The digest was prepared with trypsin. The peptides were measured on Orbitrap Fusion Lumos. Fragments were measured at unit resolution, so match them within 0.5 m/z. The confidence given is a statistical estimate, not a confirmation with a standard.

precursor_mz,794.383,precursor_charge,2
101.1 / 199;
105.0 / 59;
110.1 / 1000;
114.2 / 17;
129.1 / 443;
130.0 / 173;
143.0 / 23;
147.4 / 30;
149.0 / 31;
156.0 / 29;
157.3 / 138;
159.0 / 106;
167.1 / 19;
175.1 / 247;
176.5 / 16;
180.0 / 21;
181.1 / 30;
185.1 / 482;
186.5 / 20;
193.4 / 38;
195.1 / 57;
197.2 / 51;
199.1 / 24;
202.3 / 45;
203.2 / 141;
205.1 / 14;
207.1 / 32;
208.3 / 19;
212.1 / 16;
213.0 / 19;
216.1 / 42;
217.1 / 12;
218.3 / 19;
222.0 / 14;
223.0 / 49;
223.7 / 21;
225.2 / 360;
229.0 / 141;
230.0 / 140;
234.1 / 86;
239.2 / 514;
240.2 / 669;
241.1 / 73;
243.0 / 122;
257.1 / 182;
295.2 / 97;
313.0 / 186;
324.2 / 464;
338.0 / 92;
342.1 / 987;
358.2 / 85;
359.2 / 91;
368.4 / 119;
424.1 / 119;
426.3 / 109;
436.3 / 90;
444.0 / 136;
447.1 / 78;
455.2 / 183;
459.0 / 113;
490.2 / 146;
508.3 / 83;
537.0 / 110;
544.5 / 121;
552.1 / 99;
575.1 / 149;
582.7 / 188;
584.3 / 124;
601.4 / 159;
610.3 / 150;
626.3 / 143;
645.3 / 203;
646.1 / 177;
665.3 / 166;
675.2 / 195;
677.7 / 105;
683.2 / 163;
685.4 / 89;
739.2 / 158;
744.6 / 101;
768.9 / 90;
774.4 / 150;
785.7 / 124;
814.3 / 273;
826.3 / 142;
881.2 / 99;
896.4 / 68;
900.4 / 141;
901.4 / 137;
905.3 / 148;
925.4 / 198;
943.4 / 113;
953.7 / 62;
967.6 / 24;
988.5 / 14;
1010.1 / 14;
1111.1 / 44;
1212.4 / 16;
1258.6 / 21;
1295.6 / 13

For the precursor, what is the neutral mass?
Take the m/z, subtract 1.00728, multiply what remains by 2, and you get 1586.751 Da.

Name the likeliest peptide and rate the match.
TTQKWEMNNIHSV
Est. probability: 0.98

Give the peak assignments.
Imm-H 110.1 | y3+ 342.1 | b2-H2O+ 185.1 | y3-H2O+ 324.2 | y7+ 814.3 | a2+ 175.1 | b5+ 645.3 | y1-NH3+ 101.1 | y8-H2O+ 925.4 | b3-H2O+ 313.0 | y4+ 455.2 | y6-H2O+ 665.3 | y6+ 683.2 | b6+ 774.4 | b7+ 905.3 | b2+ 203.2 | y8+ 943.4 | Imm-W 159.0 | y2+ 205.1

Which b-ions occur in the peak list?
b2, b5, b6 and b7.

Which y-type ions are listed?
y2, y3, y4, y6, y7 and y8.

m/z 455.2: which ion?
Ion: y4+. m/z: 455.2. Corresponds to the last 4 residues (IHSV), charge 1+.